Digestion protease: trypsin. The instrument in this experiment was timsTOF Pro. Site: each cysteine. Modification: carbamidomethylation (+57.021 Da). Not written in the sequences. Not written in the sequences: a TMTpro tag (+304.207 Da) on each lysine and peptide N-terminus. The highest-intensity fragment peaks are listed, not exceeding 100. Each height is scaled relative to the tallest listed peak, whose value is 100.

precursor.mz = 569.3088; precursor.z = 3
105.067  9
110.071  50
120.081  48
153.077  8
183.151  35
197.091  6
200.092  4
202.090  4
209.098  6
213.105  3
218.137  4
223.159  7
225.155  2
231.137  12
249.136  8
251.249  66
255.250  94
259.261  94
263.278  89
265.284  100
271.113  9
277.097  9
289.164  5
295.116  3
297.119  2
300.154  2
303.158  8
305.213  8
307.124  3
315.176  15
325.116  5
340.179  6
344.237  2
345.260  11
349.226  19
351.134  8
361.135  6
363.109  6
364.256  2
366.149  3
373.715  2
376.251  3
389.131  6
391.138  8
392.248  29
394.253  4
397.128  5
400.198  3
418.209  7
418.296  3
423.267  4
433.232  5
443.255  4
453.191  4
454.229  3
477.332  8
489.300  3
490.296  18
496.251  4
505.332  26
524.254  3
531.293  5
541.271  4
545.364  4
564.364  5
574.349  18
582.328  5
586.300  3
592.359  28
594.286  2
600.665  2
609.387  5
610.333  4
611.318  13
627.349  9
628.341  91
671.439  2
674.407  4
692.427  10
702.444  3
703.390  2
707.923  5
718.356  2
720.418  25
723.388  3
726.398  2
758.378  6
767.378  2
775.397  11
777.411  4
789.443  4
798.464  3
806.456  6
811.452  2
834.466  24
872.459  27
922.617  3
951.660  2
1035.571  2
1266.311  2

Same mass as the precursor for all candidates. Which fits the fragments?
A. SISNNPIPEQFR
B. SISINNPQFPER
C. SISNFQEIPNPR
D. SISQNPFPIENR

SISQNPFPIENR, choice D. Looking at matched b and y ions, we get 3 for A, 3 for B, 3 for C and 11 for D.

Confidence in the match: firm, 99%
Explained peaks:
120.081 → Imm-F
289.164 → y_2
305.213 → cleaved tag
364.256 → a_1
392.248 → b_1
400.198 → y_3-H2O
418.209 → y_3
454.229 → PIEN internal
477.332 → a_2
505.332 → b_2
531.293 → y_4
564.364 → a_3
574.349 → b_3-H2O
592.359 → b_3
610.333 → y_5-H2O
611.318 → y_5-NH3
628.341 → y_5
692.427 → a_4
703.390 → b_4-NH3
720.418 → b_4
758.378 → y_6-NH3
775.397 → y_6
834.466 → b_5
872.459 → y_7